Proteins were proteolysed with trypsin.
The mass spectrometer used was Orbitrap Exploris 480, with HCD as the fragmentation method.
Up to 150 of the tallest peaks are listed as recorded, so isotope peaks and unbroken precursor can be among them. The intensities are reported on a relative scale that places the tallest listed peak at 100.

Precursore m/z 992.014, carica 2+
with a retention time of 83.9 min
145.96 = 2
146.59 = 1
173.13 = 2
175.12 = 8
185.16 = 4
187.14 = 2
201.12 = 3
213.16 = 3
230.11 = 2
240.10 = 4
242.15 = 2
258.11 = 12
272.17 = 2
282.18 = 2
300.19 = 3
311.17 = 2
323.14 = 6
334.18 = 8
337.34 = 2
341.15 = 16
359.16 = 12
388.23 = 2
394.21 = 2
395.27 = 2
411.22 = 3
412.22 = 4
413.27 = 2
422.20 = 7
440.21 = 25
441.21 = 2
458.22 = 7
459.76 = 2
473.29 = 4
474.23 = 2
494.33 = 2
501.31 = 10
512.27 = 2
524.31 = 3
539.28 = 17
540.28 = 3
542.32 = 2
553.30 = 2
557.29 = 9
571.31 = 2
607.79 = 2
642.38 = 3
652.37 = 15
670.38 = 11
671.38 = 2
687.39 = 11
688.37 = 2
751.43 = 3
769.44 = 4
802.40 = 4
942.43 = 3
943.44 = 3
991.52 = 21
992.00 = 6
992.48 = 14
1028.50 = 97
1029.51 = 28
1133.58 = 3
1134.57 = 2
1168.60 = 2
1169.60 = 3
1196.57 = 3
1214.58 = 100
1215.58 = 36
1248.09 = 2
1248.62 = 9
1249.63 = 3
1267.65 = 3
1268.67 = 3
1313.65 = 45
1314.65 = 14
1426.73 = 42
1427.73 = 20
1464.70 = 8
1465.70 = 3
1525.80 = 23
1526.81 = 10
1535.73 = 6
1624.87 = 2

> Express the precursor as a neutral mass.
1982.013 Da, calculated as (m/z − 1.00728) × 2.

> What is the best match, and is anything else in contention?
EQTVVLVWPEDADIAAAR, 99%

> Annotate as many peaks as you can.
y11 (1214.58); y10 (1028.50); y12 (1313.65); y13 (1426.73); y11 isotope (1215.58); y10 isotope (1029.51); b4-H2O (440.21); y14 (1525.80); y13 isotope (1427.73); b5-H2O (539.28); b3-H2O (341.15); b6-H2O (652.37); y12 isotope (1314.65); b3 (359.16); b2 (258.11); b6 (670.38); y5 (501.31); y14 isotope (1526.81); b5 (557.29); y1 (175.12); b13-H2O (1464.70); b4 (458.22); internal-VL-CO (185.16); y8 (802.40); b2-H2O (240.10); b7 (769.44); y11-H2O (1196.57); internal-VL (213.16); internal-TVV (300.19); b7-H2O (751.43); b13-H2O isotope (1465.70); internal-TV (201.12); a6 (642.38); b4-H2O isotope (441.21); y15 (1624.87); internal-TV-CO (173.13); internal-TVV-H2O (282.18); internal-TVVL (413.27); y4 (388.23); b6 isotope (671.38); a2 (230.11); y11^2+ (607.79)

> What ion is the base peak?
m/z 1214.58: y11, the last 11 residues (WPEDADIAAAR), charge 1+.

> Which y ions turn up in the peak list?
y1, y4, y5, y8, y10, y11, y12, y13, y14 and y15.

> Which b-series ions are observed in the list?
b2, b3, b4, b5, b6 and b7.